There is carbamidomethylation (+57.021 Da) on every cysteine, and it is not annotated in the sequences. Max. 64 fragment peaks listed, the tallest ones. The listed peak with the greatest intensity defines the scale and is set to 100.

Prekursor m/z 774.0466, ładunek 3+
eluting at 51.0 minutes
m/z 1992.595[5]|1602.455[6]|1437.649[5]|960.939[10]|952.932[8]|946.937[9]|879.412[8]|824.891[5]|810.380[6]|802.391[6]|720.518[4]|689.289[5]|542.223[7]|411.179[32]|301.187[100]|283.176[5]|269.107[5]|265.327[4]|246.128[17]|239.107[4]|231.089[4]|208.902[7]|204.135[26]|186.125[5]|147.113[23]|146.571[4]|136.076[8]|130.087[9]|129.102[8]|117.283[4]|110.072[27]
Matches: {"CLHMFLQEEAIDRNYVPGK": 0.90}
Precursor error: +1.7 ppm
Share of listed intensity explained: 79%
Bonds covered: 8 of 18
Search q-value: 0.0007
Protein match: Sorting nexin-12 (SNX12, Q9UMY4)
Residues: 141-159
Taxon: Homo sapiens
Residues whose order the peaks leave open: C1-H3, L6-N14
Peaks accounted for:
- 147.113: y1
- 204.135: y2
- 301.187: y3
- 411.179: b3
- 542.223: b4
- 689.289: b5
- 879.412: b14++
- 960.939: b15++
- 129.102: y1-H2O
- 130.087: y1-NH3
- 186.125: y2-H2O
- 283.176: y3-H2O
- 246.128: a2
- 269.107: internal-HM
- 110.072: imm H
- 136.076: imm Y

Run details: The sample was sourced from Homo sapiens. Sample conditions: run type: fraction series; material: kidney cortex biopsy, pooled; fraction: gel slice 21. Protein cleavage by trypsin. Spectrometer: Q Exactive HF.